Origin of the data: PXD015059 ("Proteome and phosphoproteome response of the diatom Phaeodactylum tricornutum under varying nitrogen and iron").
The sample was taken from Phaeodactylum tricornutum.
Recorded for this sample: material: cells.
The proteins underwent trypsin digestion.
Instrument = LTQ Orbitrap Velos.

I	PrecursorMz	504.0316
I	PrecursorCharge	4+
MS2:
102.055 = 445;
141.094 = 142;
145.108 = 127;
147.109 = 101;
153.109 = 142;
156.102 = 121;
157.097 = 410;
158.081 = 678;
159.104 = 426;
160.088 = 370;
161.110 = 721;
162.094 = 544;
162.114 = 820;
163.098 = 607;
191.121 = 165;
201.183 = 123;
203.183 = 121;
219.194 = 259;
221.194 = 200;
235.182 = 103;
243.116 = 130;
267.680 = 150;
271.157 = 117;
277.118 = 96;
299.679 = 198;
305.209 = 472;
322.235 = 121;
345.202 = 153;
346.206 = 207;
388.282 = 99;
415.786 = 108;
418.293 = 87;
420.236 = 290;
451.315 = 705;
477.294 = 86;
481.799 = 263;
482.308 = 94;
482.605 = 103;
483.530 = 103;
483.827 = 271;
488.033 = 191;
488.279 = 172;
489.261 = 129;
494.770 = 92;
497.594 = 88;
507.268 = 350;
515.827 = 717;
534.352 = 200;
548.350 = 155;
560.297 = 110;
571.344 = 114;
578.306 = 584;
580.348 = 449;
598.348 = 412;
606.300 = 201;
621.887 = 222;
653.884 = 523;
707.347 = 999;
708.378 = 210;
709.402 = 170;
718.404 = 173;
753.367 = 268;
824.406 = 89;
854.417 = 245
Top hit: (+304.21)-DSAEFEK(+304.21)M(+15.99)K(+304.21)
Chance of being right: 99%
Also possible: none
Modified residues: an iTRAQ 8-plex tag on the N-terminus, an iTRAQ 8-plex tag on K7, oxidation on M8 and an iTRAQ 8-plex tag on K9
Formula: C67[13C]21H145N20[15N]3O27S
Theoretical neutral mass: 2012.1017 Da
Explained intensity: 50%
Bonds covered: 8 of 8
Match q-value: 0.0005
Protein: NAD(P)-binding domain-containing protein (PTTT1_LOCUS31397, A0A8J9SAC1)
Neutral mass: 2012.097 Da
Order not fixed by the main ion series: none
Explained peaks:
* 451.315 = y1
* 598.348 = y2
* 299.679 = y2(2+)
* 515.827 = y3(2+)
* 580.348 = y4(2+)
* 653.884 = y5(2+)
* 718.404 = y6(2+)
* 420.236 = b1
* 507.268 = b2
* 578.306 = b3
* 707.347 = b4
* 854.417 = b5
* 708.378 = b7(2+)
* 534.352 = y2-CH4SO
* 267.680 = y2-CH4SO(2+)
* 483.827 = y3-CH4SO(2+)
* 548.350 = y4-CH4SO(2+)
* 571.344 = y4-H2O(2+)
* 621.887 = y5-CH4SO(2+)
* 709.402 = y6-H2O(2+)
* 489.261 = b2-H2O
* 560.297 = b3-H2O
* 488.033 = precursor-CH4SO(4+)
* 102.055 = imm. E
* 305.209 = tag ion
* 488.279 = precursor-CH4SO(4+) 13C